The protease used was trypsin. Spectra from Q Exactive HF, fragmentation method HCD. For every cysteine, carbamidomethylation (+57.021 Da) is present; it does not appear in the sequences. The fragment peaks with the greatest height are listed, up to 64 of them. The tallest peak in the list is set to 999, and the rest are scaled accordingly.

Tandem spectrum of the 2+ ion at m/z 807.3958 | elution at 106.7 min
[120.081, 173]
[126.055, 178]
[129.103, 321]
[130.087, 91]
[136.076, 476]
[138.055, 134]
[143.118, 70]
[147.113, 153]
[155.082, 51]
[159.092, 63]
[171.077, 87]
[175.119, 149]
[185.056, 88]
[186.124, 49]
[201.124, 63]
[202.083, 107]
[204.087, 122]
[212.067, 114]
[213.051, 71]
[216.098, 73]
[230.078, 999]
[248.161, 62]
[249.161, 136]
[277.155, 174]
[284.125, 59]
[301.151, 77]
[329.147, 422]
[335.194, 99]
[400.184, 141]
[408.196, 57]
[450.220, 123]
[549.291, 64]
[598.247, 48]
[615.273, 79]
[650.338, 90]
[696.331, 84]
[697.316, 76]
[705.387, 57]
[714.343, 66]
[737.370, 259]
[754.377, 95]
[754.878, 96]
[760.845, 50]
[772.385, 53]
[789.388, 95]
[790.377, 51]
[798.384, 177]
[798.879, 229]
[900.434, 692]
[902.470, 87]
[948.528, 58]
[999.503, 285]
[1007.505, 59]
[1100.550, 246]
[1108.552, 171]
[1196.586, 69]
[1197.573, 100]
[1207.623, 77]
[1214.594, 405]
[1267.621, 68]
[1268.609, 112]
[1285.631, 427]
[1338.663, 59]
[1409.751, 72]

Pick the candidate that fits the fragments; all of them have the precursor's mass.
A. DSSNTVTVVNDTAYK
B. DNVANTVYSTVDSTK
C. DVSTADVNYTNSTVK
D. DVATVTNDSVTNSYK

B - DNVANTVYSTVDSTK. Matched b and y ions stand at 1 for A, 17 for B, 1 for C and 2 for D.

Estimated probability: 0.99
Assigned peaks:
129.103 → y(1)-H2O
130.087 → y(1)-NH3
136.076 → imm(Y)
147.113 → y(1)
201.124 → internal-TV
202.083 → a(2)
212.067 → b(2)-H2O
213.051 → b(2)-NH3
216.098 → internal-NT
230.078 → b(2)
248.161 → y(2)
301.151 → a(3)
329.147 → b(3)
335.194 → y(3)
400.184 → b(4)
450.220 → y(4)
549.291 → y(5)
598.247 → b(6)-NH3
615.273 → b(6)
650.338 → y(6)
696.331 → b(7)-H2O
697.316 → b(7)-NH3
714.343 → b(7)
737.370 → y(7)
798.384 → precursor-H2O++
798.879 → precursor-NH3++
900.434 → y(8)
999.503 → y(9)
1100.550 → y(10)
1196.586 → y(11)-H2O
1197.573 → y(11)-NH3
1214.594 → y(11)
1267.621 → y(12)-H2O
1268.609 → y(12)-NH3
1285.631 → y(12)